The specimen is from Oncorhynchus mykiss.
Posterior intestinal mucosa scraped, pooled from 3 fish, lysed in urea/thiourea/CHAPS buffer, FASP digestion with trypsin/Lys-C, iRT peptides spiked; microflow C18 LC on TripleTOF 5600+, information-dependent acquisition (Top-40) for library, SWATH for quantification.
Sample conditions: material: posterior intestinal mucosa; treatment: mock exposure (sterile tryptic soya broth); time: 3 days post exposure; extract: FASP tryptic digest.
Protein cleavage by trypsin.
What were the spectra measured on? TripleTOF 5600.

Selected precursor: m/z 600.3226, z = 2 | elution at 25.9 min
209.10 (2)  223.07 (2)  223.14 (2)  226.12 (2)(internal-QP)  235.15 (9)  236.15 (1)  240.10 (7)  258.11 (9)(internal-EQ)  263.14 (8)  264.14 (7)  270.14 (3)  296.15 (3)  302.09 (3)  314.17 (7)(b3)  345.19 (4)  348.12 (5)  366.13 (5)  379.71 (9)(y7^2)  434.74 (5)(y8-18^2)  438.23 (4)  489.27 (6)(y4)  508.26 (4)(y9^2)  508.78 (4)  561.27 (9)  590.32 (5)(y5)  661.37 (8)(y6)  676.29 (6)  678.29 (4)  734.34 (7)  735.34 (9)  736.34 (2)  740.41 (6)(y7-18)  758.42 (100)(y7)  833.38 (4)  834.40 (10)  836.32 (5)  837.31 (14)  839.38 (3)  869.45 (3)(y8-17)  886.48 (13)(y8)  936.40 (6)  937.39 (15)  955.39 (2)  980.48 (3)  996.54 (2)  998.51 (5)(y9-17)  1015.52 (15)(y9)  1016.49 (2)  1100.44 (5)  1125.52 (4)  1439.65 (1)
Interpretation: AIEQPATNTVR
Match probability: 0.99
Modified residues: none
Elemental formula: C50H86N16O18
Precursor mass error: +0.0 ppm
Cleavages seen: 6 of 10
Neutral mass: 1198.631 Da
Residues whose order the peaks leave open: A1-I2, N8-R11